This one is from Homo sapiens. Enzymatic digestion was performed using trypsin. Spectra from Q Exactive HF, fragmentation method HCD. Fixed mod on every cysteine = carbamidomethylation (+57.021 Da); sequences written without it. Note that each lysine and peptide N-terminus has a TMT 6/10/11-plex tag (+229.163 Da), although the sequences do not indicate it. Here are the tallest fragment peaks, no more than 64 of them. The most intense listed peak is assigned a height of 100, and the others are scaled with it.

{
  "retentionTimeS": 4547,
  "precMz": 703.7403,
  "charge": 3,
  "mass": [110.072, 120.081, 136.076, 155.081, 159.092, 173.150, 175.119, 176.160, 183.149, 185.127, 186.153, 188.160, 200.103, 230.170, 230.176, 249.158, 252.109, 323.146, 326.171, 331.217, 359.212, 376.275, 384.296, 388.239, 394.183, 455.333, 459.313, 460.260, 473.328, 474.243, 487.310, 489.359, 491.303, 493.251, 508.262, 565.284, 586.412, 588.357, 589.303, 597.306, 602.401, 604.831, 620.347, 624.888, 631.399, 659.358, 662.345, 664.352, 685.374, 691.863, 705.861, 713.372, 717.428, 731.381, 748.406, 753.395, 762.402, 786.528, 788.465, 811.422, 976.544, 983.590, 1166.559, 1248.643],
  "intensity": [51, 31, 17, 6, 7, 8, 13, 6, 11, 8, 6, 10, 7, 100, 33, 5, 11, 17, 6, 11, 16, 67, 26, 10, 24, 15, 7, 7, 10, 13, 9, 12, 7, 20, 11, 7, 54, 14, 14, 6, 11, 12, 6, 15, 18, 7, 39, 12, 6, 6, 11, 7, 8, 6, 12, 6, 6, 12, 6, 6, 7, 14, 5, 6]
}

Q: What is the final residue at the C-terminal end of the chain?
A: Lysine (K).

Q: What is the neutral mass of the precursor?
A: The calculation (m/z − 1.00728) × 3 returns 2108.199 Da.

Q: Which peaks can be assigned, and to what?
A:
whole tag	230.170
y1+	376.275
y3+	586.412
b7++	662.345
F immonium	120.081
b1+	359.212
b3+	589.303
y5+	786.528
b6++	604.831
y2+	489.359
a1+	331.217
b8++	705.861
b2+	460.260
b9-H2O++	753.395
b9++	762.402

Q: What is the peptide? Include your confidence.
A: ETEFKDDSLPIK
Confidence: 99%